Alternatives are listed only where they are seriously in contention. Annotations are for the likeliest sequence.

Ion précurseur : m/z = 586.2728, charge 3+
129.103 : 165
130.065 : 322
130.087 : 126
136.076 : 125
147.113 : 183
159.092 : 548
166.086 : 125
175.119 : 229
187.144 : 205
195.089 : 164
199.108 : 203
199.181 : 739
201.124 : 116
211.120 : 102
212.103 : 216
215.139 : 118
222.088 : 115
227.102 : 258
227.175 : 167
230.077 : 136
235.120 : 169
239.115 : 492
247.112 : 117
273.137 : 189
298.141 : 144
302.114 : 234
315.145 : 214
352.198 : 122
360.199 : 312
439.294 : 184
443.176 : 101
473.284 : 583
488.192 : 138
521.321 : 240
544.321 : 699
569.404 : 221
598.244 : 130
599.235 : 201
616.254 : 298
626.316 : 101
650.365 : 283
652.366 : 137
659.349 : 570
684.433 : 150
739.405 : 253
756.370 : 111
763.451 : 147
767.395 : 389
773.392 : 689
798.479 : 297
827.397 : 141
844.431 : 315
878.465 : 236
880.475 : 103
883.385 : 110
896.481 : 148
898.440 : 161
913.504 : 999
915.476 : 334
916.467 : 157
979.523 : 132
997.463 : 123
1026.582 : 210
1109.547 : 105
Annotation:
m/z 159.092: Imm-W
m/z 175.119: y1+
m/z 298.141: int. PEA
m/z 302.114: b2+
m/z 360.199: y3+
m/z 473.284: y4+
m/z 488.192: b3+
m/z 544.321: y5+
m/z 598.244: b4-H2O+
m/z 616.254: b4+
m/z 626.316: y12-H2O++
m/z 659.349: y6+
m/z 756.370: y7-NH3+
m/z 773.392: y7+
m/z 827.397: y8-NH3+
m/z 844.431: y8+
m/z 898.440: y9-NH3+
m/z 915.476: y9+
m/z 916.467: y9+ 13C
Sequence: WDWQPEAANDALNAR, 99%
Mods: none
Elemental formula: C77H109N23O25
Calculated monoisotopic mass: 1755.7965 Da
Precursor error: +0.0 ppm
Intensity explained: 38%
Bonds covered: 11 of 14
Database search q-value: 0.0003
Protein match: Polyribonucleotide nucleotidyltransferase (pnp, A0AAW6RZU4)
Protein positions: 231-245
Precursor neutral mass: 1755.797 Da
Order not fixed by the main ion series: W1-D2, P5-E6, N13-A14

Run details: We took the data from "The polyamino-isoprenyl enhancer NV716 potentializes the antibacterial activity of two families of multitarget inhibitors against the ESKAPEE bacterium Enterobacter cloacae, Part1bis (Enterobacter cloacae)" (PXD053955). The sample was obtained from Enterobacter cloacae. Sample details: strain: ATCC 23355; material: cell lysate; extract: streptavidin enrichment of click-labelled proteins. Proteolysis: trypsin. MS used: Q Exactive Plus. The peak lists were processed by MaxQuant, which moves fragments of known charge to their 1+ m/z.